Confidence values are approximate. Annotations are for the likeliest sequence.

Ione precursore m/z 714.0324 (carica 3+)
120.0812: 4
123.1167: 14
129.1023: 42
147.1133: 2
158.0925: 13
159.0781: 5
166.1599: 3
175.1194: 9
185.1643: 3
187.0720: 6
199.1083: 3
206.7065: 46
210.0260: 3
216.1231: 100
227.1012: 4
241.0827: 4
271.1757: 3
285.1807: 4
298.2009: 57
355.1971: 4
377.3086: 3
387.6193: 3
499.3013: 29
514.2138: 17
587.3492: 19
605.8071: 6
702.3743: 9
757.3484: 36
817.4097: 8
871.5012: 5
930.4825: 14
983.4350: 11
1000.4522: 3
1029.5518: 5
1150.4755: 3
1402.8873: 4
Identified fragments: 175.1194 y1+ +R, 587.3492 y5+, 702.3743 y6+ +D, 817.4097 y7+ +D, 930.4825 y8+ +L, 1029.5518 y9+ +V, 757.3484 b7+, 983.4350 b9+ +PE, 605.8071 b11++ +KV, 158.0925 y1-NH3+, 120.0812 b2-NH3++, 355.1971 internal-PEK
Candidate peptides:
1) RVEAGEDPEKVLDDLGLER (0.90)
Intensity explained: 27% | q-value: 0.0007 | Protein's organism: Pyrococcus furiosus

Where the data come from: Species sampled: Pyrococcus furiosus. Experimental condition: material: His-tag affinity eluate from cell lysate; genotype: His-tagged rpoD (RNA polymerase subunit D); treatment: pulldown bait: His-tagged RNA polymerase; time: 12 hours growth; medium: half-strength SME with yeast extract, peptone, pyruvate; setting: 95 °C, anaerobic. Protease for the digest: trypsin. The peptides were measured on Q Exactive HF.